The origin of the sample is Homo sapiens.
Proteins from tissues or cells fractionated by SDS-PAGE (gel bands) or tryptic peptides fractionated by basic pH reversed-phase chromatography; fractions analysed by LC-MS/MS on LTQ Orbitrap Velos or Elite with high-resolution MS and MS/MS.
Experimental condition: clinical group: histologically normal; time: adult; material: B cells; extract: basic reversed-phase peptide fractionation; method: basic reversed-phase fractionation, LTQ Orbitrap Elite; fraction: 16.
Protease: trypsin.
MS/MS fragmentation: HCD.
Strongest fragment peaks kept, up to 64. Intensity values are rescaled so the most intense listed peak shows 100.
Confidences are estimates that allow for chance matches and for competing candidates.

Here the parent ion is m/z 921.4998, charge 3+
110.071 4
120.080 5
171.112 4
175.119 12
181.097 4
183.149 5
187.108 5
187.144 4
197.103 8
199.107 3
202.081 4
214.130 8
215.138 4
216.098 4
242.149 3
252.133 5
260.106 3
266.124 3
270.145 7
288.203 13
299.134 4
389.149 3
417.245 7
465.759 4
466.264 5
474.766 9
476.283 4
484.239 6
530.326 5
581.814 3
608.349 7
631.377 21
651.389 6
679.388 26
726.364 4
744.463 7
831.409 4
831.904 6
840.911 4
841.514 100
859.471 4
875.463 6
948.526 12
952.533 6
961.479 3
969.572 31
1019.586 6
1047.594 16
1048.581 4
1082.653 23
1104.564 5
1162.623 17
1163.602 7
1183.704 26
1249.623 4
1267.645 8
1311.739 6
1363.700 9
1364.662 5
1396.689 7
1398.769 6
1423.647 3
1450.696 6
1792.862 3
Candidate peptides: {"GRPPSIAPTAVDSN[+0.9840]SQTLQPITLELR": "tentative", "GRPPSIAPTAVDSNSQTLQPITLELR with an M+1 precursor": "speculative", "GRPPSIAPTAVDSNSQ[+0.9840]TLQPITLELR": "speculative"}
Source protein: PHD finger protein 20 (PHF20, Q9BVI0); Protein's organism: Homo sapiens; Measured neutral mass: 2761.478 Da
Marked peaks (top candidate): 171.112 is int. AV; 175.119 is y1; 181.097 is int. PT-H2O; 187.144 is int. TL-CO; 197.103 is b2-NH3; 199.107 is int. PT; 214.130 is b2; 215.138 is int. TL; 216.098 is int. SQ; 242.149 is int. LQ; 252.133 is int. APT-H2O; 270.145 is int. APT; 288.203 is y2; 417.245 is y3; 465.759 is b10-H2O²⁺; 466.264 is int. PPSIA; 474.766 is b10²⁺; 476.283 is y8-H2O²⁺; 484.239 is int. PTAVD; 530.326 is y4; 581.814 is b12²⁺; 608.349 is b6; 631.377 is y5; 651.389 is a7; 679.388 is b7; 726.364 is b15²⁺; 744.463 is y6; 831.904 is b17-H2O²⁺; 840.911 is b17²⁺; 841.514 is y7; 859.471 is b9-H2O; 948.526 is b10; 961.479 is b19²⁺; 969.572 is y8; 1047.594 is b11; 1082.653 is y9; 1162.623 is b12; 1183.704 is y10